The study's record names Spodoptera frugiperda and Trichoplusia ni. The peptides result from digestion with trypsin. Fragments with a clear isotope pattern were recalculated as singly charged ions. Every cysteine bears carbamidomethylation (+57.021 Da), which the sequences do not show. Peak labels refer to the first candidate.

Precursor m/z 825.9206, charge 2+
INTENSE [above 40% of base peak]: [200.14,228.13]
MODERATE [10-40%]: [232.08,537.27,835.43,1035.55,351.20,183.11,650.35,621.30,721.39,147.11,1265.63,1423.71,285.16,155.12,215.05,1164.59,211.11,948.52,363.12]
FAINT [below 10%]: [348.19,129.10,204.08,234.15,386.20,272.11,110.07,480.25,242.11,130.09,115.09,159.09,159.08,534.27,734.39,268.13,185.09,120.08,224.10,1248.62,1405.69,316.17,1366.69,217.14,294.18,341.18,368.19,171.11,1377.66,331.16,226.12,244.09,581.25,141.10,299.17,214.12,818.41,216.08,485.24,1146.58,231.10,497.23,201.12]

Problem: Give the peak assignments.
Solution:
mz,ion
147.11,y1+ +K
294.18,y2+ +F
351.20,y3+ +G
480.25,y4+ +E
537.27,y5+ +G
650.35,y6+ +L
721.39,y7+ +A
835.43,y8+ +N
948.52,y9+ +I
1035.55,y10+ +S
1164.59,y11+ +E
1265.63,y12+ +T
1366.69,y13+ +T
1423.71,y14+ +G
228.13,b2+ +NL
285.16,b3+ +G
386.20,b4+ +T
129.10,y1-H2O+
130.09,y1-NH3+
818.41,y8-NH3+
1146.58,y11-H2O+
1405.69,y14-H2O+
211.11,b2-NH3+
268.13,b3-NH3+
368.19,b4-H2O+
200.14,a2+
159.08,internal GT
171.11,internal LG
183.11,internal SI-H2O
201.12,internal SI
231.10,internal TE
244.09,internal GEG
299.17,internal INA
120.08,Imm-F

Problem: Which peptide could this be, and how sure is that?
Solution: NLGTTESINALGEGFK
Estimated probability: 0.99
Close rivals: none found

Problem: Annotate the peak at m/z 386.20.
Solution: Identity of m/z 386.20: b4+ - the first 4 residues (NLGT), charge 1+.